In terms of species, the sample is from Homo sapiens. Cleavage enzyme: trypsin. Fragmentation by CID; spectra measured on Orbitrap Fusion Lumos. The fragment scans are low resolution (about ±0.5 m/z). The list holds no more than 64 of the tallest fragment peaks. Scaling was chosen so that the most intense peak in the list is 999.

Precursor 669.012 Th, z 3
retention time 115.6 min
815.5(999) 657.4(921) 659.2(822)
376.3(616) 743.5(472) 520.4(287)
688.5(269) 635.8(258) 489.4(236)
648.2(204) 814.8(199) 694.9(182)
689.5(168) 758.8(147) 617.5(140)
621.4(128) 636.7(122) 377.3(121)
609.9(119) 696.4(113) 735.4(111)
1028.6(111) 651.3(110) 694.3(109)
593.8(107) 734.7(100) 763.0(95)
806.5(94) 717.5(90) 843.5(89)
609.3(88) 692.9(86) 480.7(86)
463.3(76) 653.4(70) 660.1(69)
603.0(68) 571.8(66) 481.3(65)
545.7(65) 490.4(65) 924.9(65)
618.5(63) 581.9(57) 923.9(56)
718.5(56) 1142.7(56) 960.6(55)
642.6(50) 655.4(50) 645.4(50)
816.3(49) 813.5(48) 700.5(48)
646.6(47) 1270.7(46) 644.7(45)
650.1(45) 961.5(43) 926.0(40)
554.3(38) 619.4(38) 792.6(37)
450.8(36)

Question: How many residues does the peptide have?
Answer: It contains 14 residues.

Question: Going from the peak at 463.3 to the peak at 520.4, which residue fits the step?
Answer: For a gap of 57.1, the match is glycine (G), with residue mass 57.0.

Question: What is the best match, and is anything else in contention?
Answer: [TMT6plex]-DFGFFGQNQNTGSK[TMT6plex] (confidence 99%)

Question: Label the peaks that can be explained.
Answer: 376.3 y1, 377.3 y1 isotope, 463.3 y2, 489.4 y7++, 520.4 y3, 571.8 b8++, 581.9 y9++, 621.4 y4, 635.8 b9++, 655.4 y10++, 692.9 b10++, 696.4 b4, 717.5 y5-H2O, 734.7 b11-H2O++, 735.4 y5, 743.5 b11++, 763.0 b12-H2O++, 806.5 b13-H2O++, 815.5 b13++, 843.5 b5, 960.6 y7-NH3, 1028.6 b7, 1142.7 b8, 1270.7 b9

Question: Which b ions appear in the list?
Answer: b4, b5, b7, b8, b9, b10, b11 and b13.